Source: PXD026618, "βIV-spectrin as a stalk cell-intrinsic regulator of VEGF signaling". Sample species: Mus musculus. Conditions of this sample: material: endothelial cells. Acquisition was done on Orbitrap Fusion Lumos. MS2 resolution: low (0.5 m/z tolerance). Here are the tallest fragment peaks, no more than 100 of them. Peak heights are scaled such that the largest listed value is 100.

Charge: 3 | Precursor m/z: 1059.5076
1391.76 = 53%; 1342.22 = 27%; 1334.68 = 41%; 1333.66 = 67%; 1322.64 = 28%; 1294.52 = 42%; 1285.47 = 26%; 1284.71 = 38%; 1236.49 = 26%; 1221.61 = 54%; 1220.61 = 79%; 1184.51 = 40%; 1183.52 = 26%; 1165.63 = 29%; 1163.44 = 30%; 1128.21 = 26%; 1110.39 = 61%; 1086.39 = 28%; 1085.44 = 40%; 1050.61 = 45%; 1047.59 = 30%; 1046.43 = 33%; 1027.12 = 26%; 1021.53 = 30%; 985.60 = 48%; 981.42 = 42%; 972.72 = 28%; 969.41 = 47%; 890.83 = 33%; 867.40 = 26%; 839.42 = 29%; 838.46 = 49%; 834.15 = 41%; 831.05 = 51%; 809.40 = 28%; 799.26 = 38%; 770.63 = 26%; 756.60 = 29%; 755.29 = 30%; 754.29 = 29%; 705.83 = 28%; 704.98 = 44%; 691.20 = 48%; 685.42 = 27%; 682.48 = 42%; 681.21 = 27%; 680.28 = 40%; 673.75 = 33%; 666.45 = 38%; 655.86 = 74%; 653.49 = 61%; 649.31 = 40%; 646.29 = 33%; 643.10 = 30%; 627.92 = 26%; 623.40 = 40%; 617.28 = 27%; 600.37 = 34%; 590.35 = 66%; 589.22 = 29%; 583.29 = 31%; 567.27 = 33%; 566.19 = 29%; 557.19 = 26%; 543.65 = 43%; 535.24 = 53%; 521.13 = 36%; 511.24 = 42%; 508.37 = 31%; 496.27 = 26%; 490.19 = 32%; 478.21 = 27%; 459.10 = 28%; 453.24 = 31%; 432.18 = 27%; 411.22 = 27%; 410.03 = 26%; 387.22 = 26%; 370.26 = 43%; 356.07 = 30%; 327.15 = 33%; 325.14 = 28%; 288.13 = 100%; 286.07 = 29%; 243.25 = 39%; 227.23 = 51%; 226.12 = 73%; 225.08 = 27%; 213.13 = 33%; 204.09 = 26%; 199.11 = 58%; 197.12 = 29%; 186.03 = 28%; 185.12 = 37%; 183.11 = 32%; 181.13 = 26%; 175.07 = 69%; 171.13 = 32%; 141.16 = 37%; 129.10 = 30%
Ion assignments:
mz,ion
175.07,y1
453.24,y3
590.35,y4
691.20,y5
838.46,y6
985.60,y7
1284.71,y10
1046.43,y18^2
617.28,b5
1085.44,b9
655.86,b11^2
834.15,b15^2
890.83,b16^2
1294.52,b23^2
1165.63,b10-NH3
199.11,a2
839.42,y6 iso1
1086.39,b9 iso1
Suggested sequence: LLEM(+15.99)NLM(+15.99)HAPQVADAILGNQM(+15.99)FTHYDR 99%
Mods: oxidation on M4, oxidation on M7 and oxidation on M21
Mass error: +3.8 ppm
Bonds covered: 12 of 26
Organism: Mus musculus
Observed mass: 3175.501 Da
Order not shown by the fragments: L1-N5, L6-A9, P10-Q11, V12-A15, G18-Q20, Y25-D26